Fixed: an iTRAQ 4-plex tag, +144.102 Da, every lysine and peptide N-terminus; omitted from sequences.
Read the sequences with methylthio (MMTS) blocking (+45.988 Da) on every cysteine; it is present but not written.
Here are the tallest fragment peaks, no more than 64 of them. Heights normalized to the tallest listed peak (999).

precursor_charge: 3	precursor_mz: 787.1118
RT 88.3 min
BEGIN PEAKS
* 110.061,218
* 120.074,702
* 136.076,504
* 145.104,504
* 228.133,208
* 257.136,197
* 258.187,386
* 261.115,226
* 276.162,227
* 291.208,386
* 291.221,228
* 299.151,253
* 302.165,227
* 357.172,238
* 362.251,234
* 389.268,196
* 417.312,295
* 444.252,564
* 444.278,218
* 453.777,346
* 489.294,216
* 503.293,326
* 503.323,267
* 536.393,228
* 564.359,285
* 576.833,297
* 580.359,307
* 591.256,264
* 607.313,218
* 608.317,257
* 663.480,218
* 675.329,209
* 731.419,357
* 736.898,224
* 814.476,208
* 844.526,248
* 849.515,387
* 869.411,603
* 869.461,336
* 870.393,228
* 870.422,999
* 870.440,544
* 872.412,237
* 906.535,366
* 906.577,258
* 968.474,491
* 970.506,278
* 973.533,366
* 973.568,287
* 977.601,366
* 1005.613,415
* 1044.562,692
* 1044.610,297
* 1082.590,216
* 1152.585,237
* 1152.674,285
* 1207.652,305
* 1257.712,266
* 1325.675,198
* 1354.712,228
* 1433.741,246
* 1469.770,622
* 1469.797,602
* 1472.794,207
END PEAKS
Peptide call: KFVADGVFYAELNEVLTR, probability 90%
Modified residues: only the fixed ones | Share of listed intensity explained: 27% | Backbone bonds with an ion: 9 of 17
Ion assignments:
276.162	y2 +TR
731.419	y6
973.533	y8 +EL
1044.562	y9 +A
1207.652	y10 +Y
1354.712	y11 +F
417.312	b1 +K
849.515	b5
906.535	b6 +G
453.777	b6++
1005.613	b7 +V
503.293	b7++
1152.674	b8 +F
576.833	b8++
536.393	a2
136.076	immonium Y

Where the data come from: The sample analysed here came from Arabidopsis thaliana. Recorded for this sample: material: root; fraction: SCX fraction 48. Protease used: trypsin. Acquisition was done on TripleTOF 5600.